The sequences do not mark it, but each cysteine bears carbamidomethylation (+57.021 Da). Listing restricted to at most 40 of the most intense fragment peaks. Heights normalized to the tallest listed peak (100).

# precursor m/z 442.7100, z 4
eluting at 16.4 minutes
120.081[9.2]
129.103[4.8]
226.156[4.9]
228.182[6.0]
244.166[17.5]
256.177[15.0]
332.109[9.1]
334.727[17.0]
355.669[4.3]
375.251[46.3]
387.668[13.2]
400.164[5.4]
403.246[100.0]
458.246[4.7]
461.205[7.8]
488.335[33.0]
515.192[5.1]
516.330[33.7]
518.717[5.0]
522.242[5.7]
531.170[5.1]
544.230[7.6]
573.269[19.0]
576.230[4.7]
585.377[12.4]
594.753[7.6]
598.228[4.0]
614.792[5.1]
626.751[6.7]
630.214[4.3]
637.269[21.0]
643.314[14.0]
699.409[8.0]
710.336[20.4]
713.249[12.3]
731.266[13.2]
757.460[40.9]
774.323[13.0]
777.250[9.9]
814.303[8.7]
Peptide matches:
  RVFITDDFHDMM[Oxidation]PK [70%]
  RVFITDDFHDM[Oxidation]MPK [30%]
The peaks do not settle the modification site.
Peak labels for the leading candidate:
imm. F 120.081
y1-H2O 129.103
y2-H2O 226.156
a2 228.182
y2 244.166
b2 256.177
TDD internal 332.109
y6-CH4SO++ 355.669
a3 375.251
y6++ 387.668
DFH internal 400.164
b3 403.246
y4-CH4SO 458.246
y7++ 461.205
a4 488.335
DDFH internal 515.192
b4 516.330
y8++ 518.717
y4 522.242
HDMM[Oxidation] internal 531.170
y9-CH4SO++ 544.230
y5-CH4SO 573.269
y9++ 576.230
y10-CH4SO++ 594.753
b10-H2O++ 614.792
y10++ 626.751
y5 637.269
y6 774.323

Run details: Digestion: trypsin.